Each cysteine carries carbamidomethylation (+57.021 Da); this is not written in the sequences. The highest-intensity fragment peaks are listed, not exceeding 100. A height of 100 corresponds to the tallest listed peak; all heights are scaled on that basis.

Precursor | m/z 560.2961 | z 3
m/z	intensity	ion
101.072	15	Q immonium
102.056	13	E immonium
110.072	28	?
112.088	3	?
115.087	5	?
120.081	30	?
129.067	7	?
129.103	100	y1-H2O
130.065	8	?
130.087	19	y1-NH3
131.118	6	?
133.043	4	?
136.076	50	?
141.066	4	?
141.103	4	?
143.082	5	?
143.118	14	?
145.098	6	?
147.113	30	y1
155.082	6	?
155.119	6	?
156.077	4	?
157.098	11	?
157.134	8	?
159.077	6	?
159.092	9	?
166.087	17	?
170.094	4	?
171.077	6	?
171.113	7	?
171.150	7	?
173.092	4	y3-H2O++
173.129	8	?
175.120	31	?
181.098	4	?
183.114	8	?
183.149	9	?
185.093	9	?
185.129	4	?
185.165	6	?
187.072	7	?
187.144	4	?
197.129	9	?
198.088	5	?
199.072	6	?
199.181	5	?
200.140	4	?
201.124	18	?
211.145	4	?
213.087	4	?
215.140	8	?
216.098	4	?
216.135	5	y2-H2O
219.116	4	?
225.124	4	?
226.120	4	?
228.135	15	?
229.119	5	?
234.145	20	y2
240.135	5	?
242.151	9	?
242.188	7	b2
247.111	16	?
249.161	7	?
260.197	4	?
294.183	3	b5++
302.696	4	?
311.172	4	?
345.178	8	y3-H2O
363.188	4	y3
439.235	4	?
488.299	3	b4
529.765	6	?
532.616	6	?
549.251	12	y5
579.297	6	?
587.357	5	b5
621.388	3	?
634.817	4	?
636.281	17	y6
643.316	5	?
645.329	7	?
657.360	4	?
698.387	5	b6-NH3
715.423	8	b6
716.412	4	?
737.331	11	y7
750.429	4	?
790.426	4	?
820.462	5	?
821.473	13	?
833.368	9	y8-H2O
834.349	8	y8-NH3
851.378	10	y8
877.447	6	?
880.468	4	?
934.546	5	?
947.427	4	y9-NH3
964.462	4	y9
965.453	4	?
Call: LKVM(+15.99)VQINTSGEESK (confidence 99%)
Modified residues: oxidation on M4
Elemental formula: C70H123N19O26S
Explained intensity: 35%
Precursor neutral mass: 1677.866 Da

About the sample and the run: The specimen is from Homo sapiens. The sample: material: breast tumor biopsy tissue; clinical group: breast adenocarcinoma. Enzymatic digestion was performed using trypsin. The data were collected using HCD fragmentation.